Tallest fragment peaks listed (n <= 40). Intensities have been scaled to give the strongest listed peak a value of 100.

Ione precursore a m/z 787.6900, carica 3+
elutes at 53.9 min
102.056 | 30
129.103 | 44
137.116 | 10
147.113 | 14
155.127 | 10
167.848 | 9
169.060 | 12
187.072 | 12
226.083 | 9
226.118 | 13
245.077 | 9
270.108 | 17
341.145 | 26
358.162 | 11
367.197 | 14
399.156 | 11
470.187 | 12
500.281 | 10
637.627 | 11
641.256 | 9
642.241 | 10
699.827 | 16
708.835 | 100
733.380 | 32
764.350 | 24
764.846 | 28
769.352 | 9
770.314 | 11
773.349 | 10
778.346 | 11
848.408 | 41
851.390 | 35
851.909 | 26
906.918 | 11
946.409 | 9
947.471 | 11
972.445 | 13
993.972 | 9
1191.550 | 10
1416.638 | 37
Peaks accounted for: 102.056 is a1, 129.103 is y1-H2O, 147.113 is y1, 169.060 is b2-H2O, 187.072 is b2, 226.118 is int(PQ), 245.077 is int(DE), 270.108 is b3-H2O, 341.145 is int(PQD), 367.197 is y7^2, 399.156 is b4-H2O, 470.187 is int(EPQD), 641.256 is b6-H2O, 642.241 is b6-NH3, 699.827 is y13-H2O^2, 708.835 is y13^2, 733.380 is y7, 764.350 is y14-H2O^2, 764.846 is y14-NH3^2, 773.349 is y14^2, 848.408 is y8, 851.390 is y16^2, 906.918 is y17-NH3^2, 947.471 is y9, 972.445 is y18^2, 1191.550 is y11, 1416.638 is y13
Interpretation: EGTENQGVEPQDEVDGGDTQKK at M+1 [90%]
PTMs: none
Formula: C94H150N28O43
Share of listed intensity explained: 80%
Cleavages seen: 10 of 21
From protein: 1-phosphatidylinositol 3-phosphate 5-kinase (PIKFYVE, Q9Y2I7)
Protein's organism: Homo sapiens
Observed mass: 2360.048 Da (M+1 peak)
Order not fixed by the main ion series: E1-G2, T3-E4, N5-Q6, G7-V8, P10-Q11, D12-E13, G16-K21

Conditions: Sample source (organism): Homo sapiens. Conditions of this sample: material: formalin-fixed paraffin-embedded tumor tissue; clinical group: diffuse large B-cell lymphoma; mixed: patient tumor and super-SILAC cell line standard; extract: tryptic peptides, strong anion exchange fractionation. Digest: trypsin. Fragmentation method: HCD.